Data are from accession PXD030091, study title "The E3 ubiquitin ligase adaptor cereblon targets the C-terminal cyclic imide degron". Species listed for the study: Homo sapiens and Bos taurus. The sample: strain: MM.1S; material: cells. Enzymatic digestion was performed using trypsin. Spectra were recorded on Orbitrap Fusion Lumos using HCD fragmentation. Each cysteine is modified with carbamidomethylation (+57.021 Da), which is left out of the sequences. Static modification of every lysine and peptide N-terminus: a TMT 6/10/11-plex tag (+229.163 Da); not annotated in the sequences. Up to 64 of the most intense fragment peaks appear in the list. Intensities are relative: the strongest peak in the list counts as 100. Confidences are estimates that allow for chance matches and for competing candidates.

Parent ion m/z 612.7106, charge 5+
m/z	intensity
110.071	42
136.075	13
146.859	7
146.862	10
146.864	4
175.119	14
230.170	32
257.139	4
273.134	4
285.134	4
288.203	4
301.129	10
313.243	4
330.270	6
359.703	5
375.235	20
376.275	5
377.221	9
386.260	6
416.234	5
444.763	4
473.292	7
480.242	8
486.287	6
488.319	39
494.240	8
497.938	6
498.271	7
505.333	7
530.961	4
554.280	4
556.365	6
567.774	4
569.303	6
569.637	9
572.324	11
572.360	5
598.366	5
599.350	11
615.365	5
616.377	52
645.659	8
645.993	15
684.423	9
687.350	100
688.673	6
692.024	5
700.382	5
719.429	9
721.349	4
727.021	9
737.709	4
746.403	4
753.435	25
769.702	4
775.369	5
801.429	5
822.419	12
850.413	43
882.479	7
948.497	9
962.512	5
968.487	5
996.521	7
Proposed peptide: ADRDYHFKVDNDENEHQLSLR
Probability: 0.99
Other possibilities: none close
Formula: C126[13C]8H205N37[15N]2O43
Precursor mass error: -3.1 ppm
Intensity explained: 80%
Bonds covered: 18 of 20
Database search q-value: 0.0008
Fragment matches: imm(H) (110.07), imm(Y) (136.08), y1 (175.12), cleaved tag (230.17), HF-CO internal (257.14), YH-CO internal (273.13), HF internal (285.13), y2 (288.20), YH internal (301.13), y3 (375.24), y6^2 (377.22), b2 (416.23), y4 (488.32), b6^2 (494.24), b8^3 (497.94), b8^3 iso1 (498.27), FK internal (505.33), b9^3 (530.96), y9-H2O^2 (554.28), b7^2 (567.77), b10^3 (569.30), b10^3 iso1 (569.64), b3 (572.32), KVD internal (572.36), y5-H2O (598.37), y5-NH3 (599.35), y5 (616.38), b12^3 (645.66), b12^3 iso1 (645.99), b4 (687.35), b13^3 (688.67), FKVD internal (719.43), b8^2 (746.40), y6 (753.44), b15^3 (769.70), a5 (822.42), b5 (850.41), y7 (882.48), y8 (996.52)